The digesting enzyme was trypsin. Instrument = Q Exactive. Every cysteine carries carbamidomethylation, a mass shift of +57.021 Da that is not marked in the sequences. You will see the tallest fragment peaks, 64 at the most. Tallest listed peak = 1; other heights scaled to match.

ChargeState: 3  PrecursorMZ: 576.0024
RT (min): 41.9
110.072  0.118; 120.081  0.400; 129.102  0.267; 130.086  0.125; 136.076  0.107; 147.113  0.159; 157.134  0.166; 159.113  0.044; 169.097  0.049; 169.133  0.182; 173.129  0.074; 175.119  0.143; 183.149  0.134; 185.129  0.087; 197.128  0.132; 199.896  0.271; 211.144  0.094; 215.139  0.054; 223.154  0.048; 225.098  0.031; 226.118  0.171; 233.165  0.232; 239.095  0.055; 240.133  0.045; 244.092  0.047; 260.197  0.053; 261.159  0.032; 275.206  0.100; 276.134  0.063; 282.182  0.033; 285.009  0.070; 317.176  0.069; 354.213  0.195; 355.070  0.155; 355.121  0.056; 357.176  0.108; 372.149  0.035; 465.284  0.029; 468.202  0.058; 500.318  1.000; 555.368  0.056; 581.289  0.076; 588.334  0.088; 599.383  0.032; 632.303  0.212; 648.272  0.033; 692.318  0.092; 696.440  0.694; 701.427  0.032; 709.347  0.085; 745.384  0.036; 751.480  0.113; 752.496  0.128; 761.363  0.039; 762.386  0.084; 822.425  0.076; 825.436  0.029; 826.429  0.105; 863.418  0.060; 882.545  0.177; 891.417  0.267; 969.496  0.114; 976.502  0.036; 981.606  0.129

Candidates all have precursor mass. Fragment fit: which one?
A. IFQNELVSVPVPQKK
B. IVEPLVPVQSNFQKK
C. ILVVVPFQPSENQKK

It's A: IFQNELVSVPVPQKK. b and y ions that find a matching peak: 10 for A, 2 for B and 2 for C.

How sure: confident, 99%
Assigned peaks:
  120.081 immonium F
  129.102 y1-H2O
  130.086 y1-NH3
  147.113 y1
  169.133 internal-VP-CO
  197.128 internal-VP
  226.118 internal-PQ
  233.165 a2
  244.092 internal-NE
  261.159 b2
  275.206 y2
  276.134 internal-FQ
  354.213 internal-PQK
  357.176 internal-NEL
  372.149 internal-QNE
  500.318 y4
  599.383 y5
  632.303 b5
  696.440 y6
  745.384 b6
  882.545 y8
  981.606 y9